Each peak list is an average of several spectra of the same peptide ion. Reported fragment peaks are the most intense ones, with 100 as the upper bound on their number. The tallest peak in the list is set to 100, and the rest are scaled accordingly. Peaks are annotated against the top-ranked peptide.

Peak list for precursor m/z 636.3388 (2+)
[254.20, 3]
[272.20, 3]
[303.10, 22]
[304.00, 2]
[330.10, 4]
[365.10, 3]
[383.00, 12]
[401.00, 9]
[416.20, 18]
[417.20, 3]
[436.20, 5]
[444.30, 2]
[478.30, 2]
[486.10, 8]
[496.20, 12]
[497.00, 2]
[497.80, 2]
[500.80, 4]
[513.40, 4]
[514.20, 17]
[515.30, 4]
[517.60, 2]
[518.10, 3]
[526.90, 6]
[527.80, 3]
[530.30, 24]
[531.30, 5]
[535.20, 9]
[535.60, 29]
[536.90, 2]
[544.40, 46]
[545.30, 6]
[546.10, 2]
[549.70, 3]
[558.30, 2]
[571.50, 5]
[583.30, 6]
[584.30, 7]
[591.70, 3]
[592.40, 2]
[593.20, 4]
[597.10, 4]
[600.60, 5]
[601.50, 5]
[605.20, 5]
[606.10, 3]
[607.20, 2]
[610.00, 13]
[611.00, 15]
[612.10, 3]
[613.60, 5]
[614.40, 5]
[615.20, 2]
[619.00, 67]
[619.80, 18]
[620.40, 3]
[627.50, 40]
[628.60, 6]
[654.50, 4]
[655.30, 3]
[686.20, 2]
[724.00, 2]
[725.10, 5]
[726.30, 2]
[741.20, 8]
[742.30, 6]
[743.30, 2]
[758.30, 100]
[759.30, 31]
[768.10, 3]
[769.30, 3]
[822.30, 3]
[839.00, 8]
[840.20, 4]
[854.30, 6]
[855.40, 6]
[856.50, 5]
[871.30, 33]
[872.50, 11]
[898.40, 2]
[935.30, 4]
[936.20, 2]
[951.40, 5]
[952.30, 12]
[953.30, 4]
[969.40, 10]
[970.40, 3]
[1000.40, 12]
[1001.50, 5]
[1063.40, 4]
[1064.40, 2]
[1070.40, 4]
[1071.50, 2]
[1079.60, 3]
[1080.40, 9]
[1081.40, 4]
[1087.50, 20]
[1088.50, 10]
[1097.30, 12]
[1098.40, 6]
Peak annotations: 272.20 is b3, 303.10 is y2, 383.00 is b4-18, 401.00 is b4, 416.20 is y3, 417.20 is y3 isotope, 496.20 is b5-18, 514.20 is b5, 515.30 is b5 isotope, 530.30 is y4, 531.30 is y4 isotope, 535.20 is y9-18^2+, 544.40 is y9^2+, 627.50 is prec-18^2+, 742.30 is b7, 743.30 is b7 isotope, 758.30 is y6, 759.30 is y6 isotope, 871.30 is y7, 951.40 is b9-18, 952.30 is b9-17, 953.30 is b9-17 isotope, 969.40 is b9, 970.40 is b9 isotope, 1000.40 is y8, 1001.50 is y8 isotope, 1070.40 is y9-17, 1071.50 is y9-17 isotope, 1080.40 is b10-17, 1081.40 is b10-17 isotope, 1087.50 is y9, 1088.50 is y9 isotope
Call: ALSEINNNLQR - 99%
PTMs: none | Molecular formula: C52H90N18O19 | Calculated monoisotopic mass: 1270.6630 Da | Matched intensity: 56% | Bonds covered: 7 of 10 | From protein: Flagellin (fliC, P04949) | Taxon: Escherichia coli | Residues whose order the peaks leave open: A1-L2, Q10-R11

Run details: The sample under study is from Escherichia coli. Precursors were fragmented using CID. Fragment tolerance: 0.5 m/z.